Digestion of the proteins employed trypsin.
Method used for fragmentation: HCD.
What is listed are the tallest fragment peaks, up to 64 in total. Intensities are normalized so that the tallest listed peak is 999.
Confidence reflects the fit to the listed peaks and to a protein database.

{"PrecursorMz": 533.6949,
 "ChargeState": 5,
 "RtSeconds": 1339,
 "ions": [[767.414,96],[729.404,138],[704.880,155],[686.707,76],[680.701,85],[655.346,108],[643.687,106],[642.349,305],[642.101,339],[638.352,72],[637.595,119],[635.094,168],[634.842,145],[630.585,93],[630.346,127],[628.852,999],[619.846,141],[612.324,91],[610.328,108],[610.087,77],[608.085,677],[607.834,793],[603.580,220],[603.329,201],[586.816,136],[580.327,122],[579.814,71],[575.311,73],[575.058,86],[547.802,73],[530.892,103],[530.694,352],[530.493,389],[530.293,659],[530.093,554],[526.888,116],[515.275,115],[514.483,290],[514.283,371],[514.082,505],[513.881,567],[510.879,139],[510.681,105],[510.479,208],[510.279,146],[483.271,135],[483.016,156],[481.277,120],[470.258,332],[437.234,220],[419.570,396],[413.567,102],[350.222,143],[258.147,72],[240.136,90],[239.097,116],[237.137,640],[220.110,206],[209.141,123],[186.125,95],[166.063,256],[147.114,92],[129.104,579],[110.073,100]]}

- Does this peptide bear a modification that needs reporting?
  Negative.

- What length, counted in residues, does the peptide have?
  Its length is 22 residues.

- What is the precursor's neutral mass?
  Applying (m/z − 1.00728) × 5 yields 2663.438 Da.

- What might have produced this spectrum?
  {"VHLEKETKEEGKPLQQEKEKEK": "very strong"}

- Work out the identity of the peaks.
  * 110.073 = immonium H
* 129.104 = y1-H2O
* 147.114 = y1
* 209.141 = a2
* 237.137 = b2
* 240.136 = b4 2+
* 258.147 = y2-H2O
* 350.222 = b3
* 419.570 = y10 3+
* 470.258 = b12 3+
* 481.277 = y12 3+
* 513.881 = y21 5+
* 514.082 = y21 5+ isotope
* 514.283 = y21 5+ 2nd isotope
* 514.483 = y21 5+ 3rd isotope
* 515.275 = y8-NH3 2+
* 530.093 = parent-H2O 5+
* 530.293 = parent-NH3 5+
* 530.493 = parent-NH3 5+ isotope
* 530.694 = parent-NH3 5+ 2nd isotope
* 530.892 = parent-NH3 5+ 3rd isotope
* 547.802 = b9 2+
* 580.327 = y9 2+
* 612.324 = b10 2+
* 619.846 = y10-H2O 2+
* 628.852 = y10 2+
* 643.687 = y16 3+
* 686.707 = y17 3+
* 704.880 = b12 2+
* 729.404 = y18 3+